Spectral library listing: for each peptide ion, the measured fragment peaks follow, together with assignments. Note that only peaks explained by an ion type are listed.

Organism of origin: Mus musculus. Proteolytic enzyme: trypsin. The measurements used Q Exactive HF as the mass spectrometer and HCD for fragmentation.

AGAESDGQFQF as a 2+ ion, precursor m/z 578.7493
120.081[999] "F immonium"
276.134[248] "y2-H2O"
166.086[229] "y1"
129.066[155] "b2"
277.116[123] "y2-NH3"
200.103[71] "b3"
329.146[56] "b4"
716.282[55] "b8"
588.232[48] "b7"
Reliability: confident

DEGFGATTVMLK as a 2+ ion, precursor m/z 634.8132
120.081[999] "F immonium"
217.082[623] "a2"
245.077[571] "b2"
129.102[485] "y1-H2O"
302.098[357] "b3"
820.460[291] "y8"
147.113[290] "y1"
130.086[228] "y1-NH3"
260.197[182] "y2"
230.113[175] "GAT internal"
391.239[164] "y3"
1024.548[112] "y10"
Reliability: confident

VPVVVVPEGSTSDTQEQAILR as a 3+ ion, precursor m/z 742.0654
494.334[999] "b5"
395.266[815] "b4"
296.197[814] "b3"
175.119[708] "y1"
197.128[680] "b2"
288.203[619] "y2"
729.425[583] "y6"
593.404[572] "b6"
169.134[438] "a2"
600.384[374] "y5"
472.324[349] "y4"
857.483[297] "y7"
958.535[264] "y8"
401.286[238] "y3"
284.123[232] "PEG internal"
Reliability: confident

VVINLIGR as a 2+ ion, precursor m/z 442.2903
171.149[999] "a2"
685.435[952] "y6"
572.352[484] "y5"
199.144[362] "b2"
175.119[279] "y1"
458.309[238] "y4"
341.219[177] "INL internal"
345.224[170] "y3"
232.140[140] "y2"
784.507[102] "y7"
555.320[74] "y5-NH3"
Reliability: confident